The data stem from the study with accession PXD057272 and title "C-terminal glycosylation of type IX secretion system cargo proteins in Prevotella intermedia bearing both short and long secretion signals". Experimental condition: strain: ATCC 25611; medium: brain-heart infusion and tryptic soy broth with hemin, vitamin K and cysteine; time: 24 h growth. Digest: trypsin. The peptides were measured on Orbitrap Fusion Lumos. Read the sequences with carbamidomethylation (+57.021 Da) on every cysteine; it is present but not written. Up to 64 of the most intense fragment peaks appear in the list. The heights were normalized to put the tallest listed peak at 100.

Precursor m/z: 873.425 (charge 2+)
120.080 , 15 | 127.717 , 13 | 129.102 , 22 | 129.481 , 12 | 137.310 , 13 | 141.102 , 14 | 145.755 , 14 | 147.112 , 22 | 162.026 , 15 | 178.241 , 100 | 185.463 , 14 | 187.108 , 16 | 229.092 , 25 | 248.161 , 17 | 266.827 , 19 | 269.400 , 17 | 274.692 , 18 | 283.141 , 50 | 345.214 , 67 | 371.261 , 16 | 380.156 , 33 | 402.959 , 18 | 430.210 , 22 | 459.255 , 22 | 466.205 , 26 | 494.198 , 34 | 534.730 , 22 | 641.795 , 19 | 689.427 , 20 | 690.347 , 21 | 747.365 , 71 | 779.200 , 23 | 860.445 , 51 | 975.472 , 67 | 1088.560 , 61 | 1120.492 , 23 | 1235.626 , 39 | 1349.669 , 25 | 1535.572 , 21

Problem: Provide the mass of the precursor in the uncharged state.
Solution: By the relation M = (m/z − 1.00728) × 2, M is 1744.835 Da.

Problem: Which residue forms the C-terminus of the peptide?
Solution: Lysine, written K.

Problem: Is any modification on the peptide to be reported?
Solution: No, there is none to report.

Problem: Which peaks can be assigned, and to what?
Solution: 147.112 (y1); 248.161 (y2); 345.214 (y3); 459.255 (y4); 690.347 (y7); 747.365 (y8); 860.445 (y9); 975.472 (y10); 1088.560 (y11); 1235.626 (y12); 1349.669 (y13); 229.092 (b3); 129.102 (y1-H2O); 380.156 (b5-NH3); 494.198 (b6-NH3); 283.141 (internal-NPA); 430.210 (internal-PANF); 120.080 (immonium F)

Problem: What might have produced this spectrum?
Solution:
* GGNPANFLDIGGSSNPTK (confidence 99%)

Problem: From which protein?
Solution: Succinate--CoA ligase [ADP-forming] subunit beta (sucC, A0A1P8JJ18), residues 273 to 290.

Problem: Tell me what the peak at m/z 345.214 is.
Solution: The peak at m/z 345.214 belongs to y3, i.e. the last 3 residues (PTK), charge 1+.

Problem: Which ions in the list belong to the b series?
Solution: b3.

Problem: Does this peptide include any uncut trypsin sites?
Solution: There are none.